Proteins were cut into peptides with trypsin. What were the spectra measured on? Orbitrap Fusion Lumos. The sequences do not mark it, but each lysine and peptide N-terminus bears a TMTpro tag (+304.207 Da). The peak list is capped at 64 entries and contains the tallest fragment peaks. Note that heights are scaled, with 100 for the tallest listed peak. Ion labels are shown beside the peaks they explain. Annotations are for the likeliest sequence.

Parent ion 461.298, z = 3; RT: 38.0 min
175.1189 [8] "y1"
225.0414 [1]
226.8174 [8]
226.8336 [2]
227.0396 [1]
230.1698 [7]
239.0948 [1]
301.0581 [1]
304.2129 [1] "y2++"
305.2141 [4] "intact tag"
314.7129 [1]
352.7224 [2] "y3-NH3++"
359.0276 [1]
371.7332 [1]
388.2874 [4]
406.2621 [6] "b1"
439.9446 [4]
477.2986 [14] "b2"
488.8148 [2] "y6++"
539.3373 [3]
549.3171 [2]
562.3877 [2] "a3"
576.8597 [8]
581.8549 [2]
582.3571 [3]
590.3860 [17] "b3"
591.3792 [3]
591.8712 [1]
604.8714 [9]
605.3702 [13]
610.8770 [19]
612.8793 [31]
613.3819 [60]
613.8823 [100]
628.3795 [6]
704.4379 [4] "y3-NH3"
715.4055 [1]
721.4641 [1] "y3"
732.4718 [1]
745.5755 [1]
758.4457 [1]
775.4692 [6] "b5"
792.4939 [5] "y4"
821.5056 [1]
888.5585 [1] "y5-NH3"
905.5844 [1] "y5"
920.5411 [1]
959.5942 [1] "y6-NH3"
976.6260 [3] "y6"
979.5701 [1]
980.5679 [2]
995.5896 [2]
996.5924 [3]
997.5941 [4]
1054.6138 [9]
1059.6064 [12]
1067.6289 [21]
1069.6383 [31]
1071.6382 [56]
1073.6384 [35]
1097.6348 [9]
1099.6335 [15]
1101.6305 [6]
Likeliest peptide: TALANKR
How sure: high
PTMs: only the fixed ones
Cleavages seen: 6 of 6
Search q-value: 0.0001
Observed mass: 1380.872 Da
Order not fixed by the main ion series: none